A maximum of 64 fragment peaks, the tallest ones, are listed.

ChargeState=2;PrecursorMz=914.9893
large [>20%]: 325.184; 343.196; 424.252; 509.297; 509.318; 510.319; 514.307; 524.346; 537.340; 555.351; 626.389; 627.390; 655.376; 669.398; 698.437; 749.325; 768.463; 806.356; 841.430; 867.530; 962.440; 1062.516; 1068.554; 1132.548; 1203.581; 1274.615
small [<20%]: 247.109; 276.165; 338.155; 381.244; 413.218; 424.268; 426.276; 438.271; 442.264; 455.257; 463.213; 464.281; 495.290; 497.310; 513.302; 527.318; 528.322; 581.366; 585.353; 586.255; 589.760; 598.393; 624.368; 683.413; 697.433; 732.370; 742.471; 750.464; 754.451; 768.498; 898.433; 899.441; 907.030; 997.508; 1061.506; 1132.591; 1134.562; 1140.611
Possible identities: {"VTLGALAAAVGVGYYM[Oxidation]TR": 0.99}
Mods: oxidation on M16; Chemical formula: C82H133N21O24S; Theoretical neutral mass: 1827.9553 Da; Explained intensity: 48%; From protein: Uncharacterized protein C1393.12 (SPCC1393.12, O94724); Protein's organism: Schizosaccharomyces pombe; Measured neutral mass: 1827.964 Da; Residues the ladder does not order: V1-A5, G11-V12, Y15-M16, T17-R18
Ions assigned: y2 276.165 | int(TLGA) 343.196 | b5-18 424.252 | b5 442.264 | b6-18 537.340 | b6 555.351 | y4 586.255 | a7 598.393 | b7 626.389 | b8 697.433 | y5 749.325 | b9-18 750.464 | b9 768.463 | y6 806.356 | b10 867.530 | y8 962.440 | y9-64 997.508 | y9 1061.506 | y10-64 1068.554 | y10 1132.548 | y11 1203.581 | y12 1274.615

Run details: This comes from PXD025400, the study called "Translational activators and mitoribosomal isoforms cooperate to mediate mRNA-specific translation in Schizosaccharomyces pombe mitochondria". The sample derives from Schizosaccharomyces pombe 927. Recorded for this sample: material: mitochondria; extract: anti-cMyc immunoprecipitate. Protein digestion was performed with trypsin. Recorded on timsTOF Pro.